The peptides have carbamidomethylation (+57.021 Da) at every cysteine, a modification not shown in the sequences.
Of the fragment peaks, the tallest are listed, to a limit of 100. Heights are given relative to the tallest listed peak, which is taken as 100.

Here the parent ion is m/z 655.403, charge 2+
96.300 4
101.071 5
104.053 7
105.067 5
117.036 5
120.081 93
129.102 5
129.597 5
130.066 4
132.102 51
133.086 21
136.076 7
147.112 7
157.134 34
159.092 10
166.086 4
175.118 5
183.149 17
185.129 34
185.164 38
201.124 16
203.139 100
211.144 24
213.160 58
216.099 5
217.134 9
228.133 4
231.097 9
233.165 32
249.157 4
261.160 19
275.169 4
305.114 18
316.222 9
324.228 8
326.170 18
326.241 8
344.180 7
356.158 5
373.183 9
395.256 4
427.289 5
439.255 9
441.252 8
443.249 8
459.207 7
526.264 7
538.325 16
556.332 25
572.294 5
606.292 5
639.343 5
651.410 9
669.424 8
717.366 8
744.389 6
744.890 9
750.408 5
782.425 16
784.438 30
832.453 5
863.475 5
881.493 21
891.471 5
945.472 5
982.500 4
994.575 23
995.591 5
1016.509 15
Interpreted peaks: 132.10 y1+, 183.15 internal-PI-CO, 185.13 y2-H2O+, 185.16 a2+, 203.14 y2+, 211.14 internal-PI, 213.16 b2+, 231.10 internal-TE, 316.22 y3+, 324.23 internal-PII, 326.17 internal-IDP, 326.24 b3+, 344.18 internal-ITE, 427.29 b4+, 439.26 internal-IDPI, 459.21 internal-TEID, 538.33 b5-H2O+, 556.33 b5+, 651.41 b6-H2O+, 669.42 b6+, 784.44 b7+, 863.48 b8-H2O+, 881.49 b8+, 994.58 b9+
Best candidate: VLITEIDPIIAL
P(correct): 99%
PTMs: none
Elemental formula: C62H108N12O18
Calculated mass: 1308.7905 Da
Matched intensity: 53%
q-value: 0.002
Taxon: Psylliodes chrysocephalus
Observed mass: 1308.791 Da
Order taken from the database: V1-L2

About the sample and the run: Organism of origin: Psylliodes chrysocephalus. Experimental condition: material: whole body, adult females (pool of 4). Proteolysis was carried out with trypsin. MS/MS on Q Exactive, fragmentation by HCD.